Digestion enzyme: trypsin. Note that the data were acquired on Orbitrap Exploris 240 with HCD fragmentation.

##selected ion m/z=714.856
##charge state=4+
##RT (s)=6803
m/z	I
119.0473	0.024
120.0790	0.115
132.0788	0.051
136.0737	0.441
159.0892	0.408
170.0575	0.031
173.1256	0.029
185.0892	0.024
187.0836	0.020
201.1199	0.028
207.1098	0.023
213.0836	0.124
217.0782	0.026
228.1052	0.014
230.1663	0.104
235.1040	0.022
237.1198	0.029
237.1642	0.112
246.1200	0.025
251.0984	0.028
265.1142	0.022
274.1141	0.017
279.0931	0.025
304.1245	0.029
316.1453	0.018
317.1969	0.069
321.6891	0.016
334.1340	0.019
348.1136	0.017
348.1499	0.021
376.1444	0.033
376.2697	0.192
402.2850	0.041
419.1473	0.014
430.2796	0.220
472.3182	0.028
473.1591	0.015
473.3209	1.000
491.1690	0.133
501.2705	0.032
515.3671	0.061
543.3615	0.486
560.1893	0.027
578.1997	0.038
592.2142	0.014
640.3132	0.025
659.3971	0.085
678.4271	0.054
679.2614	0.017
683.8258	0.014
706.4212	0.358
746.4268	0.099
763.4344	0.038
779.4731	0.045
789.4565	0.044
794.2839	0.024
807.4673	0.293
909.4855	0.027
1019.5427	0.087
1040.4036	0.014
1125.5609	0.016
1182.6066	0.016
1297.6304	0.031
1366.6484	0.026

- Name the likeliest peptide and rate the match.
  [TMT6plex]-SLIYTPDYDSFSLDTYSWPK[TMT6plex]
P(correct): 99%

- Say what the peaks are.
  120.0790	F immonium
136.0737	Y immonium
159.0892	W immonium
173.1256	int(SL-CO)
185.0892	int(PD-CO)
201.1199	int(SL)
207.1098	int(SF-CO)
213.0836	int(PD)
217.0782	int(DT)
230.1663	cleaved tag
235.1040	int(SF)
237.1198	int(YT-CO)
237.1642	y2++
246.1200	int(SW-CO)
251.0984	int(YS)
265.1142	int(YT)
274.1141	int(SW)
279.0931	int(DY)
316.1453	int(SLD)
317.1969	b1
321.6891	y3-NH3++
376.1444	int(PDY)
376.2697	y1
402.2850	a2
430.2796	b2
473.3209	y2
491.1690	int(PDYD)
515.3671	a3
543.3615	b3
578.1997	int(PDYDS)
659.3971	y3
678.4271	a4
706.4212	b4
746.4268	y4
779.4731	a5
789.4565	b5-H2O
807.4673	b5
909.4855	y5
1019.5427	b7
1125.5609	y7
1182.6066	b8
1297.6304	b9
1366.6484	b10-H2O